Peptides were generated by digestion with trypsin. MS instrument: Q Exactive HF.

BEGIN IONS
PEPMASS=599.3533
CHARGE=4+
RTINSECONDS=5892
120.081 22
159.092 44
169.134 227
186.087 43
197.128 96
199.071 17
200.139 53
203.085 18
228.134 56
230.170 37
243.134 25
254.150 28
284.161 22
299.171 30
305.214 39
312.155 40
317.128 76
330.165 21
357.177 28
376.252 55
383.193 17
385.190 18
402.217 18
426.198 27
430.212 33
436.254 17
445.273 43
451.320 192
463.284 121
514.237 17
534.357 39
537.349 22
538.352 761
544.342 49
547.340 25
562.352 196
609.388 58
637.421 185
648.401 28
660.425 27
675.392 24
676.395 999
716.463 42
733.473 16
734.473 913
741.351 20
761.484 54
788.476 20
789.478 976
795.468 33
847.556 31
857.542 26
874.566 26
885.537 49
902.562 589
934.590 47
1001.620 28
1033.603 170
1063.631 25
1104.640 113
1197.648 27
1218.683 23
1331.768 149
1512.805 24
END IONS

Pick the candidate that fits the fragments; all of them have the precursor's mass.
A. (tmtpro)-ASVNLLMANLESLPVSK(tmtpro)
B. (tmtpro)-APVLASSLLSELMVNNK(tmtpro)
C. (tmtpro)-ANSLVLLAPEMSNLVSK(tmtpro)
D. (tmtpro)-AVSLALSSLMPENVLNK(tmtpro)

A ((tmtpro)-ASVNLLMANLESLPVSK(tmtpro)).

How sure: confident
Interpreted peaks: internal-PV-CO 169.134, internal-AN 186.087, internal-PV 197.128, internal-NL-CO 200.139, internal-MA 203.085, internal-NL 228.134, internal-LE 243.134, internal-PVS 284.161, internal-ANL 299.171, intact tag 305.214, internal-LES-H2O 312.155, internal-MAN 317.128, internal-LES 330.165, internal-NLE 357.177, b_1 376.252, internal-LMAN 430.212, b_2-H2O 445.273, y_1 451.320, b_2 463.284, a_3 534.357, y_2 538.352, b_3-H2O 544.342, b_3 562.352, y_3 637.421, a_4 648.401, b_4 676.395, y_4-H2O 716.463, y_4 734.473, a_5 761.484, b_5 789.478, y_5 847.556, a_6 874.566, b_6-NH3 885.537, b_6 902.562, y_6 934.590, b_7 1033.603, y_7 1063.631, b_8 1104.640, b_9 1218.683, b_10 1331.768